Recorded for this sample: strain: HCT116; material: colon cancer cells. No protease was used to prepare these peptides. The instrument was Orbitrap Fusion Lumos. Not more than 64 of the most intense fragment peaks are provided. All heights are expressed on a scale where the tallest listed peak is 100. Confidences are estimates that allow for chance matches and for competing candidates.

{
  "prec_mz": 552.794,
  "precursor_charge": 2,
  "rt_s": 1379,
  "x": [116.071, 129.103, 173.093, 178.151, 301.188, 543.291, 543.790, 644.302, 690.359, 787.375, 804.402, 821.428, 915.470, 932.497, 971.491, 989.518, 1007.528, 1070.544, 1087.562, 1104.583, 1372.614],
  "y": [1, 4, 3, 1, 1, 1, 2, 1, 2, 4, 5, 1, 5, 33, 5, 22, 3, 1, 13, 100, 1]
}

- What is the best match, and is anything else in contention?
  1. REKEFNKGP, probability 99%

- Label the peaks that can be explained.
  - y1, 116.07
- y2, 173.09
- y3, 301.19
- b4, 543.29
- precursor-H2O++, 543.79
- b5, 690.36
- b6-NH3, 787.38
- b6, 804.40
- b7-NH3, 915.47
- b7, 932.50
- b8, 989.52
- precursor, 1104.58